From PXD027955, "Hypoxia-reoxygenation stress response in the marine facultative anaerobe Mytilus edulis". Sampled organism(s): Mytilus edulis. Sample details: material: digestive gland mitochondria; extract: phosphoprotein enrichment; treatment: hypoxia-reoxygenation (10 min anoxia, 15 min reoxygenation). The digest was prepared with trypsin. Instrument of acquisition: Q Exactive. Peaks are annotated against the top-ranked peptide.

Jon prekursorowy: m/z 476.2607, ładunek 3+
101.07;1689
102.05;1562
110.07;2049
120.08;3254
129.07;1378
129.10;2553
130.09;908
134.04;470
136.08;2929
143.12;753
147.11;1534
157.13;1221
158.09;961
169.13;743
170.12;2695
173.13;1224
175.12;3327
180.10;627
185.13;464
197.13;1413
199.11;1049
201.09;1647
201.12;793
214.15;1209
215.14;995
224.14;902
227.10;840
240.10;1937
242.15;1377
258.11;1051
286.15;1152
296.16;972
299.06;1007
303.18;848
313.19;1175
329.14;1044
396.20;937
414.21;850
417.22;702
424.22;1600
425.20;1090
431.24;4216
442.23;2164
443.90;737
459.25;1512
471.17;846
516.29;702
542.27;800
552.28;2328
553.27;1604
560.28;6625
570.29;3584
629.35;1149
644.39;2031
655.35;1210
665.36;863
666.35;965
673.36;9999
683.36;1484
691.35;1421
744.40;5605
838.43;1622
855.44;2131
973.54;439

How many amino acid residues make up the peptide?
Length: 12 residues.

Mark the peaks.
175.12 = y1, 303.18 = y2, 431.24 = y3, 560.28 = y4, 673.36 = y5, 744.40 = y6, 242.15 = b2, 313.19 = b3, 442.23 = b4, 570.29 = b5, 158.09 = y1-NH3, 286.15 = y2-NH3, 414.21 = y3-NH3, 542.27 = y4-H2O, 655.35 = y5-H2O, 224.14 = b2-H2O, 296.16 = b3-NH3, 424.22 = b4-H2O, 425.20 = b4-NH3, 552.28 = b5-H2O, 665.36 = b6-H2O, 666.35 = b6-NH3, 101.07 = a1, 214.15 = a2, 157.13 = int LA-CO, 185.13 = int LA, 201.09 = int AE, 240.10 = int EQ-H2O, 258.11 = int EQ, 329.14 = int AEQ, 102.05 = Imm-E

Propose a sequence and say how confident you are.
QLAEQIALEQQR (secure, 99%)

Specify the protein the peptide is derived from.
MICOS complex subunit MIC60 (MEDL_49631, A0A8S3TUH2), residues 373 to 384.

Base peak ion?
m/z 673.36 corresponds to y5, i.e. the last 5 residues (LEQQR), charge 1+.

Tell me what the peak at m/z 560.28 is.
The signal at m/z 560.28 is annotated y4: the last 4 residues (EQQR), charge 1+.

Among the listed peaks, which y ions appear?
y1, y2, y3, y4, y5 and y6.